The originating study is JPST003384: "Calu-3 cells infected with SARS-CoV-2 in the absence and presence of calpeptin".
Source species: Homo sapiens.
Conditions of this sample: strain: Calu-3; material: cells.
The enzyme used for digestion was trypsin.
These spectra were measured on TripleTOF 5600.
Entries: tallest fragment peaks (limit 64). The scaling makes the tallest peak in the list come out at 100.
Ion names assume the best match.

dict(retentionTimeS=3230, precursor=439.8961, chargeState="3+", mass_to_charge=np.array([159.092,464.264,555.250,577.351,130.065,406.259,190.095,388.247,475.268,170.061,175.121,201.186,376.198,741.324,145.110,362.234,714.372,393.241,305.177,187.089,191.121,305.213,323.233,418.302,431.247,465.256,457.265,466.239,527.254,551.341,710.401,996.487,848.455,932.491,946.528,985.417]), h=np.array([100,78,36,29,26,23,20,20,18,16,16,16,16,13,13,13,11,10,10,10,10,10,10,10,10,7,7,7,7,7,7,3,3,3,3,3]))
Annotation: 175.121 [y1+], 464.264 [y4+], 577.351 [y5+], 406.259 [b1+], 555.250 [b2+], 741.324 [b3+], 996.487 [b6+], 376.198 [y3-NH3+], 527.254 [a2+], 159.092 [immonium W], 305.213 [intact tag]
First choice: (+304.21)-TC(+45.99)WLAAFR (confidence 99%)
Elemental formula: C53[13C]7H92N15[15N]O13S2
Calculated mass: 1316.6676 Da
Mass error: -0.9 ppm
Share of listed intensity explained: 55%
Bonds covered: 6 of 7
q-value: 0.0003
Protein match: Growth factor receptor-bound protein 7 (GRB7, Q14451)
Organism: Homo sapiens
Order not shown by the fragments: none